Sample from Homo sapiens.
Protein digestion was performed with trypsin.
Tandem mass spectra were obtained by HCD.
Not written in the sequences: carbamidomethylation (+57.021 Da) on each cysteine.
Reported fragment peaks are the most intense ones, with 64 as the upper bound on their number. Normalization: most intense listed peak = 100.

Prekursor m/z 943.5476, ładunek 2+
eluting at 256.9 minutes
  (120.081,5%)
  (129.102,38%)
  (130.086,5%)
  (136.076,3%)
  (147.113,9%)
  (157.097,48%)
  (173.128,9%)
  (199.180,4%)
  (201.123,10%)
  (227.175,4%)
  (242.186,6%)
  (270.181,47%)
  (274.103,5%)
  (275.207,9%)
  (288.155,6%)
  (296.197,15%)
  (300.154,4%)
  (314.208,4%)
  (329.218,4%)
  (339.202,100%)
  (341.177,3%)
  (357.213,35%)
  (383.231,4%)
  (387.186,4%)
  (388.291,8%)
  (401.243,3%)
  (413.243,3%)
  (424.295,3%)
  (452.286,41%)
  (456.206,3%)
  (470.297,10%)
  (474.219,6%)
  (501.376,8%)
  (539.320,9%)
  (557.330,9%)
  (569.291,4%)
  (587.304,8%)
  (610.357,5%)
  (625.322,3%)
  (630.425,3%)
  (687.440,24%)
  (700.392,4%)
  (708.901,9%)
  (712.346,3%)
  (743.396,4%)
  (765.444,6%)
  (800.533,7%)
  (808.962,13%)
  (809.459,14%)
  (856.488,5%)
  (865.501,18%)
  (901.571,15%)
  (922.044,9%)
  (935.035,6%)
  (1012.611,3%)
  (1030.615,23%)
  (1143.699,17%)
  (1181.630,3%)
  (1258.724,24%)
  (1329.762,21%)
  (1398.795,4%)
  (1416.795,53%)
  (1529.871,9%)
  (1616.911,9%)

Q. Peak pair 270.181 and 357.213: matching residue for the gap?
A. The interval measures 87.032 and matches serine (S), residue mass 87.032.

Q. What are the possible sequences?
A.
1) (+43.01)-ILSISADIETIGEILKK (confidence 0.99)

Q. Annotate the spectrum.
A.
147.113  y1
275.207  y2
388.291  y3
501.376  y4
630.425  y5
687.440  y6
901.571  y8
1030.615  y9
1143.699  y10
1258.724  y11
1329.762  y12
1416.795  y13
708.901  y13++
1529.871  y14
765.444  y14++
1616.911  y15
808.962  y15++
865.501  y16++
157.097  b1
270.181  b2
357.213  b3
470.297  b4
557.330  b5
743.396  b7
130.086  y1-NH3
1012.611  y9-H2O
1398.795  y13-H2O
700.392  y13-NH3++
339.202  b3-H2O
452.286  b4-H2O
539.320  b5-H2O
610.357  b6-H2O
129.102  a1
242.186  a2
329.218  a3
935.035  parent-NH3++
173.128  int. LS-CO
199.180  int. IL-CO
201.123  int. LS
227.175  int. IL
274.103  int. SAD
288.155  int. SIS
296.197  int. LSI-H2O
300.154  int. ADI
314.208  int. LSI
387.186  int. ISAD
809.459  y15++ 13C

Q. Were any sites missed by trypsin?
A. No cut occurred after K16, so the count is 1.

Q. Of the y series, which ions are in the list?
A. y1, y2, y3, y4, y5, y6, y8, y9, y10, y11, y12, y13, y14, y15 and y16.

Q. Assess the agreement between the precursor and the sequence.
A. Theory gives m/z 943.5459; the error is then +1.8 ppm.

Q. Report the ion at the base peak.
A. Assignment for m/z 339.202: b3-H2O, i.e. the first 3 residues (ILS), charge 1+ after loss of water.